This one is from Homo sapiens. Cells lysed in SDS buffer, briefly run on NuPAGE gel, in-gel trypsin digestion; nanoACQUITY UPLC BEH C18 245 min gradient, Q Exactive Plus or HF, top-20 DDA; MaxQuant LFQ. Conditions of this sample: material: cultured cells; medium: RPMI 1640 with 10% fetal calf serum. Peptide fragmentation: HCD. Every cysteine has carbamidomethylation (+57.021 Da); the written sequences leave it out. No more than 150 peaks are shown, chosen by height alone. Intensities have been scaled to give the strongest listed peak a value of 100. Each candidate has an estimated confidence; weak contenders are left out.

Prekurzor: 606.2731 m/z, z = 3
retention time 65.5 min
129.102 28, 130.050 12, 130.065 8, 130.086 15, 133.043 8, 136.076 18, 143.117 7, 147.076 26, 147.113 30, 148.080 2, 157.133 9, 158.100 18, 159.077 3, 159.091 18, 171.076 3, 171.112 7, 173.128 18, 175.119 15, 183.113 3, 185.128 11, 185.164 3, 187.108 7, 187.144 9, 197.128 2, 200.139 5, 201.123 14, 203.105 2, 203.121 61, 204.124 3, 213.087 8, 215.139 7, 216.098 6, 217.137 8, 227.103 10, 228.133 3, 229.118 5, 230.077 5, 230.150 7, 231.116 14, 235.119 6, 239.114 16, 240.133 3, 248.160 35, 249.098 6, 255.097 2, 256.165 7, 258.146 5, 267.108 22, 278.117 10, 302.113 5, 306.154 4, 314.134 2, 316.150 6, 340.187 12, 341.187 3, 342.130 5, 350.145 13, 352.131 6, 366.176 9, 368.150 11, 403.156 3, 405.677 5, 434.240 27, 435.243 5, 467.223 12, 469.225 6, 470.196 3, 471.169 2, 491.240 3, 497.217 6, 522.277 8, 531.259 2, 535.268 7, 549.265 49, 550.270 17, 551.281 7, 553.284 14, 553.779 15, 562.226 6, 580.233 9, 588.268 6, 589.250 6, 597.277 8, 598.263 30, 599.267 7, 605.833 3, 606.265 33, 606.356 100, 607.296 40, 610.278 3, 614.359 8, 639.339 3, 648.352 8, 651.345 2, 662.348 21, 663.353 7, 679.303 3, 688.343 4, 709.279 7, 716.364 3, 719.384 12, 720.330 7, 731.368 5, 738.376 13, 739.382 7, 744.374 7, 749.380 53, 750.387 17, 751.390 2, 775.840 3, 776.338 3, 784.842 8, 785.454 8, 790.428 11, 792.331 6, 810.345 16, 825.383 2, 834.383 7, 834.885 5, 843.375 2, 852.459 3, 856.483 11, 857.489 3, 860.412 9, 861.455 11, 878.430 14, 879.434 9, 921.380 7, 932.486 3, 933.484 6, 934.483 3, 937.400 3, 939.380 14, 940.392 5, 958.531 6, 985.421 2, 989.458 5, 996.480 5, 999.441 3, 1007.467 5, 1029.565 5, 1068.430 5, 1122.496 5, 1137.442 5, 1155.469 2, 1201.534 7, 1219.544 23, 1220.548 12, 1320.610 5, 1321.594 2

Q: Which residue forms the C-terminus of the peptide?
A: The residue is lysine (K).

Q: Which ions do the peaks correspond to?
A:
147.11 y1 +K
248.16 y2 +T
434.24 y3 +W
549.27 y4 +D
662.35 y5 +I
749.38 y6 +S
878.43 y7 +E
1007.47 y8 +E
1122.50 y9 +D
1219.54 y10 +P
610.28 y10++
231.12 b2 +MV
497.22 b4 +EH
598.26 b5 +T
810.35 b7 +PD
405.68 b7++
939.38 b8 +E
470.20 b8++
1068.43 b9 +E
1155.47 b10 +S
129.10 y1-H2O
130.09 y1-NH3
230.15 y2-H2O
531.26 y4-H2O
731.37 y6-H2O
860.41 y7-H2O
989.46 y8-H2O
1201.53 y10-H2O
720.33 y12-H2O++
784.84 y13-H2O++
834.38 y14-H2O++
792.33 b7-H2O
921.38 b8-H2O
1137.44 b10-H2O
203.12 a2
469.23 a4
173.13 internal SI-CO
183.11 internal SI-H2O
201.12 internal SI
213.09 internal PD
229.12 internal VE
239.11 internal HT
249.10 internal EH-H2O
267.11 internal EH
302.11 internal DW
314.13 internal TPD
316.15 internal SID
342.13 internal PDE
366.18 internal VEH
467.22 internal VEHT
471.17 internal PDEE
159.09 imm W
204.12 a2 M+1
435.24 y3 M+1
550.27 y4 M+1
599.27 b5 M+1
663.35 y5 M+1
750.39 y6 M+1
751.39 y6 M+2
834.89 y14-H2O++ M+1
879.43 y7 M+1
1220.55 y10 M+1

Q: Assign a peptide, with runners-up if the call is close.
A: MVEHTPDEESIDWTK
Match probability: 99%

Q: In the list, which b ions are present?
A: b2, b4, b5, b7, b8, b9 and b10.

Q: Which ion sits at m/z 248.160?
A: The ion observed at m/z 248.160 is y2. It represents the last 2 residues (TK), charge 1+.

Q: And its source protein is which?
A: Vesicular integral-membrane protein VIP36 (LMAN2, Q12907), residues 277 to 291.